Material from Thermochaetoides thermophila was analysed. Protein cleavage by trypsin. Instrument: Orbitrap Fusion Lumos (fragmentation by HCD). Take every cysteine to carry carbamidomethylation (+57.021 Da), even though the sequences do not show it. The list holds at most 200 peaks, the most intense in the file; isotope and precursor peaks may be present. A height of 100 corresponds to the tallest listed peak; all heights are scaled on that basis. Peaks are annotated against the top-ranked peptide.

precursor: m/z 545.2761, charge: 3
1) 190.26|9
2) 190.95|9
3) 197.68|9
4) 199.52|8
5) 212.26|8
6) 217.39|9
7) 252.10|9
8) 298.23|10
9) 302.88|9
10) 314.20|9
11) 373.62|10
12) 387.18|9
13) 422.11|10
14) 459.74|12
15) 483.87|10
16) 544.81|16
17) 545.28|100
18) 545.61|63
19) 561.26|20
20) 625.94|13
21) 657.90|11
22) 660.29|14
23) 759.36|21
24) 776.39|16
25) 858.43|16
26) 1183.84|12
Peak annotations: 545.28 precursor+++; 545.61 precursor+++ isotope; 561.26 y5; 660.29 b6; 759.36 b7; 776.39 y7; 858.43 b8
Top candidate: TTERGDVVSKDEAAR
Assignment confidence: 0.90
Theoretical neutral mass: 1632.8067 Da
Mass error: -0.2 ppm
Intensity explained: 57%
Backbone bonds with an ion: 4 of 14
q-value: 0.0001
Protein's organism: Chaetomium thermophilum
Precursor neutral mass: 1632.806 Da
Residues whose order the peaks leave open: T1-D6, S9-K10, D11-R15